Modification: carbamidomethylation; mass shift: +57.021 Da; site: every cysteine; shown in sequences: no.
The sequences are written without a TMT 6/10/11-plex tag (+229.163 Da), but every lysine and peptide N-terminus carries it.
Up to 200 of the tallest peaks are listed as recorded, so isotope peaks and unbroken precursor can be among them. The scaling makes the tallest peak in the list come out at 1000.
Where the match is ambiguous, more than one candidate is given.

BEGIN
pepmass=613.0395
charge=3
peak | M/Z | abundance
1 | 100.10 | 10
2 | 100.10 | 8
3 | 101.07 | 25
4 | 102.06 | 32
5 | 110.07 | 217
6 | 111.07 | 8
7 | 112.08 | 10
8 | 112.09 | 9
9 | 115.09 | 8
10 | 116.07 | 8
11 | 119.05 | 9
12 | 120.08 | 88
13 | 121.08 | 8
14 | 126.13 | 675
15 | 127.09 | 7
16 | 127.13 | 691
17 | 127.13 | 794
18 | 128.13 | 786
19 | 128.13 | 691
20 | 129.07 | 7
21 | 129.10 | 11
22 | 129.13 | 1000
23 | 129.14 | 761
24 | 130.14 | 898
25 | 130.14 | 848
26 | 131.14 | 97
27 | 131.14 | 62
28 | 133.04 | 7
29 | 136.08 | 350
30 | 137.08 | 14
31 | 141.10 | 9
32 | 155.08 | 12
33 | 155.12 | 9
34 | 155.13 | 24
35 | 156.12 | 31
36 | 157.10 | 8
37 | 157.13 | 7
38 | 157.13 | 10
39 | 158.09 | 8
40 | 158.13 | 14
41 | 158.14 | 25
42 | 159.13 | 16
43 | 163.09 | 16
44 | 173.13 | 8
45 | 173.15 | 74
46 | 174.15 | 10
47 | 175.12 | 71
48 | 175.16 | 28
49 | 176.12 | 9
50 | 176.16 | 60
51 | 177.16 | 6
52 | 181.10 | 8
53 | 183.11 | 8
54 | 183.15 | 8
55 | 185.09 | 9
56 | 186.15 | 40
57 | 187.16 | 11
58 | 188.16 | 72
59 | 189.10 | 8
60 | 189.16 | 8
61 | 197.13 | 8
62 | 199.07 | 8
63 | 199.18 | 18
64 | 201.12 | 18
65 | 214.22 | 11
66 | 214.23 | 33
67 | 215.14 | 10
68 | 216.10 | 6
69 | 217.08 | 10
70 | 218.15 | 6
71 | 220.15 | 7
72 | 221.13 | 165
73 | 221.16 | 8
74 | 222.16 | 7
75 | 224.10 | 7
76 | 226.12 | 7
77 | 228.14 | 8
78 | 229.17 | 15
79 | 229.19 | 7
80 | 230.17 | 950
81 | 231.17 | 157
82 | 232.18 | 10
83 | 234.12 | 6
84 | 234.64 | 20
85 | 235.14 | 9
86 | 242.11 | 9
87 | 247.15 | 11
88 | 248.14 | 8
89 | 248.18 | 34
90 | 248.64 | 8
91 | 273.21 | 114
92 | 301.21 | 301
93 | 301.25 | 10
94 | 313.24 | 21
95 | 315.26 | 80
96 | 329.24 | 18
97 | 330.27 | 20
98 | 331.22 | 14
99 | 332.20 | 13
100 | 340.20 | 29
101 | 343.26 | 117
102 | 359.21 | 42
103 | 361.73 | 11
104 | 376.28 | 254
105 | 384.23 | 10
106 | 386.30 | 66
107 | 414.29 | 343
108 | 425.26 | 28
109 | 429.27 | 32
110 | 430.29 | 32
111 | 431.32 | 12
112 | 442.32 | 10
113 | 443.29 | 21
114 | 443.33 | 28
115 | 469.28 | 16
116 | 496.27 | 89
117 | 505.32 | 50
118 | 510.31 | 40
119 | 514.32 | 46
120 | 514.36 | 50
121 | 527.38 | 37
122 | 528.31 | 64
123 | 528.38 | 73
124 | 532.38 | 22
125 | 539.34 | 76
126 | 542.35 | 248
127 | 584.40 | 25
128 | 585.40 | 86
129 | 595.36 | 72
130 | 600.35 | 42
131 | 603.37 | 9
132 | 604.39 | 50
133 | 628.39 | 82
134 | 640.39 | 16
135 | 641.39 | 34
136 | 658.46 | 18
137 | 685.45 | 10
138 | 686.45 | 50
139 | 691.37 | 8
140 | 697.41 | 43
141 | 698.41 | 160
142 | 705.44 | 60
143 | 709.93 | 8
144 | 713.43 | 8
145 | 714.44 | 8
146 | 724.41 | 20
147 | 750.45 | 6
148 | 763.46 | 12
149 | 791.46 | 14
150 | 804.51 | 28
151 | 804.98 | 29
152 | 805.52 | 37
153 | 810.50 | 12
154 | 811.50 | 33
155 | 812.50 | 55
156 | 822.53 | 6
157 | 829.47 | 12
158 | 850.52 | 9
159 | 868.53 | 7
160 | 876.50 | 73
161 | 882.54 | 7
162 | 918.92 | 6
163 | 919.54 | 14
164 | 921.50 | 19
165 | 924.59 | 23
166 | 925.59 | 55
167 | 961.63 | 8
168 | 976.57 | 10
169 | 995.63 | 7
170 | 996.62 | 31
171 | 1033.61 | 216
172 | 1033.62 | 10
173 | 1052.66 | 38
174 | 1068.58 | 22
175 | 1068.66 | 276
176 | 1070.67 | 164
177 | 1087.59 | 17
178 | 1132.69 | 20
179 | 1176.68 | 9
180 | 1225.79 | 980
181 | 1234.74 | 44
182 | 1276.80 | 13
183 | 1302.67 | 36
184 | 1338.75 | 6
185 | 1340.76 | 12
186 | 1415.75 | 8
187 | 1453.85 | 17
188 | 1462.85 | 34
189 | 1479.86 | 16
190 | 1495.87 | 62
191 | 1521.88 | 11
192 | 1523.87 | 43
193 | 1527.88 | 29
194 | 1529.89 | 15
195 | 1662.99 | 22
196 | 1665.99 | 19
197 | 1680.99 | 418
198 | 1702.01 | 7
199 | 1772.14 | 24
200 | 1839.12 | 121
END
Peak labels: 376.28 y1 +K, 505.32 y2 +E, 604.39 y3 +V, 705.44 y4 +T, 804.51 y5 +V, 919.54 y6 +D, 1276.80 y7 +K, 343.26 b1 +L, 430.29 b2 +S, 1033.61 b5 +MKD, 1132.69 b6 +V, 315.26 a1, 102.06 imm(E), 230.17 cleaved tag, 126.13 reporter ion, 127.13 reporter ion, 127.13 reporter ion, 128.13 reporter ion, 128.13 reporter ion, 129.13 reporter ion, 129.14 reporter ion, 130.14 reporter ion, 130.14 reporter ion, 131.14 reporter ion, 131.14 reporter ion, 231.17 cleaved tag M+1, 232.18 cleaved tag M+2
Possible peptides:
#1 LSMKDVTVEK (confidence 0.90)
Mods: only the fixed ones | Molecular formula: C73[13C]12H148N15[15N]3O23S | Bond coverage: 9 of 9 | Species: Homo sapiens | Measured neutral mass: 1836.097 Da | Order taken from the database: none

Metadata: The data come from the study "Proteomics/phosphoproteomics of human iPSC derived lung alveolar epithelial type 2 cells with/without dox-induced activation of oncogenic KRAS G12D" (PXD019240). Species of origin: Homo sapiens. Sample details: strain: iPSC line with NKX2-1 GFP and SFTPC tdTomato reporters; material: iPSC-derived alveolar epithelial type 2 cells; genotype: doxycycline-inducible KRAS G12D in AAVS1; extract: whole proteome; tmt mix: doxycycline vs vehicle. The digest was prepared with trypsin. The peptides were measured on Q Exactive HF-X. Multiply charged fragments may be listed at their singly charged m/z, since the data were charge-deconvoluted.